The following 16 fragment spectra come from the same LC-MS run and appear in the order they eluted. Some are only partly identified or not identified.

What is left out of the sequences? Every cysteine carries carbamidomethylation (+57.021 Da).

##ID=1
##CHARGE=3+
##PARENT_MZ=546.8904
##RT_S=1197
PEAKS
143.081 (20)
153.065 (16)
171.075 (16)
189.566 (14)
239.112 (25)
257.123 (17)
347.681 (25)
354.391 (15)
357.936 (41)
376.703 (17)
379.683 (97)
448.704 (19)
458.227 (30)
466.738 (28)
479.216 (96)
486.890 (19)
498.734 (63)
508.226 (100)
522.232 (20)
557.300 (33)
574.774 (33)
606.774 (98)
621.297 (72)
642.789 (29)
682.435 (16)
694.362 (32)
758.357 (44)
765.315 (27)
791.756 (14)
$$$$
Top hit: S[Phospho]TSATDTHHVEM[Oxidation]AR, possible; or ST[Phospho]SATDTHHVEM[Oxidation]AR, unlikely; or STS[Phospho]ATDTHHVEM[Oxidation]AR, unlikely
These differ only in where the modification sits.
Fragment annotation under the best match: [(171.075, "b2-H3PO4"), (379.683, "y6^2"), (466.738, "y8-CH4SO^2"), (498.734, "y8^2"), (522.232, "y4"), (557.300, "y5-CH4SO"), (574.774, "y10-CH4SO^2"), (606.774, "y10^2"), (621.297, "y5"), (694.362, "y6-CH4SO"), (758.357, "y6")]

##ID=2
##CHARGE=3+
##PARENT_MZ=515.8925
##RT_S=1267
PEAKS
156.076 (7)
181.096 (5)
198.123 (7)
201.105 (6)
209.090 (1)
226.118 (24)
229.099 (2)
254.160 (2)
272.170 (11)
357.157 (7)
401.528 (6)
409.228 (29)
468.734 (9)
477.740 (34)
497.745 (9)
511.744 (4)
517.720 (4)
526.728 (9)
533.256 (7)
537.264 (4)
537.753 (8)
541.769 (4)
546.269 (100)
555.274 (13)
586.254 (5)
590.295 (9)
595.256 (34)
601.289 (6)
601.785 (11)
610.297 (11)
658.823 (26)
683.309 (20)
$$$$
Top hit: MPQPSSGRES[Phospho]PRH, likely; or MPQPS[Phospho]SGRESPRH, unlikely; or MPQPSS[Phospho]GRESPRH, unlikely
These differ only in where the modification sits.
Fragment annotation under the best match: [(156.076, "y1"), (198.123, "int. PQ-CO"), (201.105, "a2"), (226.118, "int. PQ"), (229.099, "b2"), (254.160, "int. PR"), (357.157, "b3"), (409.228, "y3"), (497.745, "y9-H3PO4^2"), (546.269, "y10-H3PO4^2"), (586.254, "y10-H2O^2"), (595.256, "y10^2"), (610.297, "y11-H3PO4^2"), (658.823, "y12-H3PO4^2")]

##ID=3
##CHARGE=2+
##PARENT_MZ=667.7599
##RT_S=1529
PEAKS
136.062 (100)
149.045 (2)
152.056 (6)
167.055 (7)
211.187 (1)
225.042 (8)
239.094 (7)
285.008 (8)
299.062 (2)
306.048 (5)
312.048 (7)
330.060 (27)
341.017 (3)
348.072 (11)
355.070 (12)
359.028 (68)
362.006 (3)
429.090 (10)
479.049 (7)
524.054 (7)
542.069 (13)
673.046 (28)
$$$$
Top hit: GSSS[Phospho]ANPVNS[Phospho]VR, unlikely; or GSS[Phospho]SANPVNS[Phospho]VR, unlikely; or GS[Phospho]SSANPVNS[Phospho]VR, unlikely
These differ only in where the modification sits.
Fragment annotation under the best match: no ion series assigned

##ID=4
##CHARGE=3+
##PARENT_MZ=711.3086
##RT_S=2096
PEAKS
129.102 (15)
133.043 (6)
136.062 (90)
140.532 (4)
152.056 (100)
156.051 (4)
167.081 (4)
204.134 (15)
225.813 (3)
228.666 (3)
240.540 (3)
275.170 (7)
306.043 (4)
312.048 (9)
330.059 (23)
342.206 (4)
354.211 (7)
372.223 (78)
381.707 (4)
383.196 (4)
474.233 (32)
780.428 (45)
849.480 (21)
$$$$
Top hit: KVSSSS[Phospho]PQSGCPS[Phospho]PTIPAGK, possible; or KVSSS[Phospho]SPQSGCPS[Phospho]PTIPAGK, unlikely; or KVS[Phospho]SSSPQSGCPS[Phospho]PTIPAGK, unlikely; or KVSS[Phospho]SSPQSGCPS[Phospho]PTIPAGK, unlikely
These differ only in where the modification sits.
Fragment annotation under the best match: [(129.102, "y1-H2O"), (133.043, "immonium C(cam)"), (204.134, "y2"), (275.170, "y3"), (342.206, "y7^2"), (354.211, "y4-H2O"), (372.223, "y4"), (474.233, "y9^2"), (849.480, "y9-H3PO4")]

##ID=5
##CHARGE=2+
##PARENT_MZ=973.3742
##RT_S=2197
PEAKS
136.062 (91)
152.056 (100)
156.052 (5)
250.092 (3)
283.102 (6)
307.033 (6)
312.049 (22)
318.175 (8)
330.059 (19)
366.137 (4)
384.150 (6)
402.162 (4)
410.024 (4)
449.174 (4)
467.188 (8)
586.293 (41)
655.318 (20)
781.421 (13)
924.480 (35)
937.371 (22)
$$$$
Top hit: EGNTTEDDFPSS[Phospho]PGNGNK, probable
Molecular formula: C75H113N22O37P
Fragment annotation: [(283.102, "b3-H2O"), (318.175, "y3"), (384.150, "b4-H2O"), (402.162, "b4"), (586.293, "y6"), (655.318, "y7-H3PO4"), (937.371, "y9")]

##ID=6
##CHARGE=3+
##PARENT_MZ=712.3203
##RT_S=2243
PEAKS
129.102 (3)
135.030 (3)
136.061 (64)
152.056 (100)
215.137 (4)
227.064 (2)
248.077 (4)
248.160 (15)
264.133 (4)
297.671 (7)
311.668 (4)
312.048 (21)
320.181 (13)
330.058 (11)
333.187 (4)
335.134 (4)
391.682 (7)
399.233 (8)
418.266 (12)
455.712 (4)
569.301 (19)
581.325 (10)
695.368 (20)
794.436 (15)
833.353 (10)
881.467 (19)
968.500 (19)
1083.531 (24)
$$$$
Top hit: LERTS[Phospho]PCQDSSVNYGITK, probable; or LERT[Phospho]SPCQDSSVNYGITK, unlikely
These differ only in where the modification sits.
Molecular formula: C85H140N25O35PS
Fragment annotation under the best match: [(129.102, "y1-H2O"), (215.137, "a2"), (248.160, "y2"), (335.134, "int. NYG"), (399.233, "b3"), (418.266, "y4"), (569.301, "b5-H3PO4"), (581.325, "y5"), (695.368, "y6"), (794.436, "y7"), (881.467, "y8"), (968.500, "y9"), (1083.531, "y10")]

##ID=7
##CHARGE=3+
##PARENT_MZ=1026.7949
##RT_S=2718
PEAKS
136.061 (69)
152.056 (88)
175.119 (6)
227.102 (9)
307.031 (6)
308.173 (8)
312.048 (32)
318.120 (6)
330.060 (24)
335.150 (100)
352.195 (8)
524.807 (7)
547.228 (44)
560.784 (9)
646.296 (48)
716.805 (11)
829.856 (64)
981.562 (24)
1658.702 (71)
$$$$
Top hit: LTHS[Phospho]LSTSDITAIPEKENEGNDVPDCR, unlikely; or LTHSLS[Phospho]TSDITAIPEKENEGNDVPDCR, unlikely; or LTHSLSTS[Phospho]DITAIPEKENEGNDVPDCR, unlikely; or LTHSLST[Phospho]SDITAIPEKENEGNDVPDCR, unlikely
These differ only in where the modification sits.
Fragment annotation under the best match: [(175.119, "y1"), (227.102, "int. PE"), (318.120, "y2-NH3"), (335.150, "y2"), (352.195, "b3"), (547.228, "y4"), (646.296, "y5"), (716.805, "y12^2"), (829.856, "y14^2"), (1658.702, "y14")]

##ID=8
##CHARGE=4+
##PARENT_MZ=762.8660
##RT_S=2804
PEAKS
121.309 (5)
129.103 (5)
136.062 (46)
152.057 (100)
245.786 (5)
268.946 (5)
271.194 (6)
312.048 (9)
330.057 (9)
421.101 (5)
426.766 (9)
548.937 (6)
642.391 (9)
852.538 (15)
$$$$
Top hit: SRSVMTGEQMAAFHPSST[Phospho]PNPLERPIK, unlikely; or S[Phospho]RSVMTGEQMAAFHPSSTPNPLERPIK, unlikely; or SRS[Phospho]VMTGEQMAAFHPSSTPNPLERPIK, unlikely; or SRSVMTGEQMAAFHPS[Phospho]STPNPLERPIK, unlikely
These differ only in where the modification sits.
Fragment annotation under the best match: [(129.103, "y1-H2O"), (426.766, "y7^2"), (642.391, "y5"), (852.538, "y7")]

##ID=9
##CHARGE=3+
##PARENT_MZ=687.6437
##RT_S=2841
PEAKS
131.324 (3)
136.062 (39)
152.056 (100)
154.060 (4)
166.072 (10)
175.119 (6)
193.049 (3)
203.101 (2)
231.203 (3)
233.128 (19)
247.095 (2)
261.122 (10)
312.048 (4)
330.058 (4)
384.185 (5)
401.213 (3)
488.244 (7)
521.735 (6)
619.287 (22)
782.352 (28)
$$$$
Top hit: TTAAHSLVGT[Phospho]PYYMSPER, likely; or TTAAHS[Phospho]LVGTPYYMSPER, unlikely
These differ only in where the modification sits.
Fragment annotation under the best match: [(175.119, "y1"), (203.101, "b2"), (384.185, "y3-NH3"), (401.213, "y3"), (488.244, "y4"), (521.735, "y8^2"), (619.287, "y5"), (782.352, "y6")]

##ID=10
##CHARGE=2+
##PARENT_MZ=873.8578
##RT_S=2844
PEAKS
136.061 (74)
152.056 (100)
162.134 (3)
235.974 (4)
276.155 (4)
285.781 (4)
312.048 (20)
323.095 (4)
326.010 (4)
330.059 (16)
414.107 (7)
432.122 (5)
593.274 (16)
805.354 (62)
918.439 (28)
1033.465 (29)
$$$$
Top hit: VSSS[Phospho]CLDLPDSTEEK, unlikely; or VS[Phospho]SSCLDLPDSTEEK, unlikely; or VSS[Phospho]SCLDLPDSTEEK, unlikely
These differ only in where the modification sits.
Fragment annotation under the best match: [(276.155, "y2"), (593.274, "y5"), (805.354, "y7"), (918.439, "y8"), (1033.465, "y9")]

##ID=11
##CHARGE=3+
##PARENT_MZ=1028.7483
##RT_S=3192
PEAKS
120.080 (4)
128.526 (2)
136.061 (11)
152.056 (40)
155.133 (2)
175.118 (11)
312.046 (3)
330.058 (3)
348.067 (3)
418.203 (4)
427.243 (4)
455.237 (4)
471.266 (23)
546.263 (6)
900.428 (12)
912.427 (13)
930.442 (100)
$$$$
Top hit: FGIHVYQFPECDS[Phospho]DEDEDFKQQDR, possible; or FGIHVY[Phospho]QFPECDSDEDEDFKQQDR, unlikely
These differ only in where the modification sits.
Fragment annotation under the best match: [(120.080, "immonium F"), (175.118, "y1"), (418.203, "y3"), (427.243, "a4"), (455.237, "b4"), (546.263, "y4")]

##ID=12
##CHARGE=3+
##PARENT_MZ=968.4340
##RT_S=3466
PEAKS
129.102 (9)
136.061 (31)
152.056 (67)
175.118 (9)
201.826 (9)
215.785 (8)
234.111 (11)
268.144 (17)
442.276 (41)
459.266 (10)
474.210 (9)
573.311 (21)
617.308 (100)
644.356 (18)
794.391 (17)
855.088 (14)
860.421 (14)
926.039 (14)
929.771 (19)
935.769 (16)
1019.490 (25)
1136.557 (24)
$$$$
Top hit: EDLAYMNHIMVSVS[Phospho]PPEEHAMPIGR, possible; or EDLAYMNHIMVS[Phospho]VSPPEEHAMPIGR, unlikely
These differ only in where the modification sits.
Fragment annotation under the best match: [(175.118, "y1"), (442.276, "y4"), (573.311, "y5"), (617.308, "y11^2"), (644.356, "y6"), (794.391, "y15-H3PO4^2"), (935.769, "precursor-H3PO4^3"), (1136.557, "y10")]

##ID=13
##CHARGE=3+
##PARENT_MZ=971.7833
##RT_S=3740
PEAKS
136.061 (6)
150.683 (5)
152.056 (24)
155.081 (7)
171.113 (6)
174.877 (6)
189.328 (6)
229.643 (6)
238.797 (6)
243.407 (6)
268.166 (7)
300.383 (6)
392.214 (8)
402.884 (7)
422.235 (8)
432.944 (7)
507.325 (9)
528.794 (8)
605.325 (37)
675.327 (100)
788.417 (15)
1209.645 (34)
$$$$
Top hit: QS[Phospho]PPLEVSDGEADGLEPGPGLLPGETGSK, possible; or QSPPLEVS[Phospho]DGEADGLEPGPGLLPGETGSK, unlikely
These differ only in where the modification sits.
Fragment annotation under the best match: [(155.081, "int. PG"), (171.113, "int. GL"), (268.166, "int. PGL"), (392.214, "y4"), (605.325, "y13^2"), (675.327, "y7"), (788.417, "y8"), (1209.645, "y13")]

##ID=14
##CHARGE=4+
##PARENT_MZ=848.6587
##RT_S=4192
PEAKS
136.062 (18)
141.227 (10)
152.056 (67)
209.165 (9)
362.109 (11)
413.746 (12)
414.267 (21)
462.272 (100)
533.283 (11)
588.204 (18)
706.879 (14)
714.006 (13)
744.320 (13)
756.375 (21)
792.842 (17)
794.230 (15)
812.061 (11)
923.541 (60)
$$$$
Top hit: IPPMLS[Phospho]PVHVQDSTDLAPPS[Phospho]PEPPMLAPVAK, possible; or IPPMLSPVHVQDS[Phospho]TDLAPPS[Phospho]PEPPMLAPVAK, unlikely
These differ only in where the modification sits.
Fragment annotation under the best match: [(362.109, "int. PPS[Phospho]"), (413.746, "y8^2"), (414.267, "y4"), (462.272, "y9^2"), (588.204, "int. PPS[Phospho]PE"), (706.879, "y14-H3PO4^2"), (923.541, "y9")]

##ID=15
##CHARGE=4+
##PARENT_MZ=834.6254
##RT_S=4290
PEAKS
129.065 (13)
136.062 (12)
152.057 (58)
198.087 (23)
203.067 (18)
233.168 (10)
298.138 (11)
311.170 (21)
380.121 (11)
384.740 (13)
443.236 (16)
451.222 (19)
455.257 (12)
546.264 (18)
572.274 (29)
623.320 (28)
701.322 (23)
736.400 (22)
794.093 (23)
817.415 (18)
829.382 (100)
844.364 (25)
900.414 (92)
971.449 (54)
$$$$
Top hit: DSLGDFIEHYAQLGPSS[Phospho]PEQLAAGAEEGGGPR, possible; or DSLGDFIEHYAQLGPS[Phospho]SPEQLAAGAEEGGGPR, unlikely; or DSLGDFIEHY[Phospho]AQLGPSSPEQLAAGAEEGGGPR, unlikely
These differ only in where the modification sits.
Fragment annotation under the best match: [(129.065, "int. AG"), (203.067, "b2"), (298.138, "b3-H2O"), (443.236, "y5"), (572.274, "y6"), (701.322, "y7"), (829.382, "y9"), (900.414, "y10"), (971.449, "y11")]

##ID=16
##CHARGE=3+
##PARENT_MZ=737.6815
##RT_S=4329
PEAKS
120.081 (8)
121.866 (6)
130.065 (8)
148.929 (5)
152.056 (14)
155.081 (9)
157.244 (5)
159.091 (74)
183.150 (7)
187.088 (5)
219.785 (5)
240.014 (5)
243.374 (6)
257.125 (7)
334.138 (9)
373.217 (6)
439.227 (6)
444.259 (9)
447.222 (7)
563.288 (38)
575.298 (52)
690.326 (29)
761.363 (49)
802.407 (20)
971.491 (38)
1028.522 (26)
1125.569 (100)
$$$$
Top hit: TYS[Phospho]LVGQAWPGPLADMAPTR, possible; or T[Phospho]YSLVGQAWPGPLADMAPTR, possible
These differ only in where the modification sits.
Fragment annotation under the best match: [(155.081, "int. PG"), (159.091, "immonium W"), (257.125, "int. GQA"), (334.138, "b3-H3PO4"), (373.217, "y3"), (444.259, "y4"), (447.222, "b4-H3PO4"), (563.288, "y11^2"), (575.298, "y5"), (690.326, "y6"), (761.363, "y7"), (802.407, "b8-H3PO4"), (971.491, "y9"), (1028.522, "y10"), (1125.569, "y11")]

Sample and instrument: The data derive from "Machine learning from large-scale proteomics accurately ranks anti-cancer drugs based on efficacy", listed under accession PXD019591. Taxonomy: Homo sapiens. Experimental condition: material: cancer cell line. The peptides come from proteins digested with trypsin. Note that the instrument was Q Exactive Plus.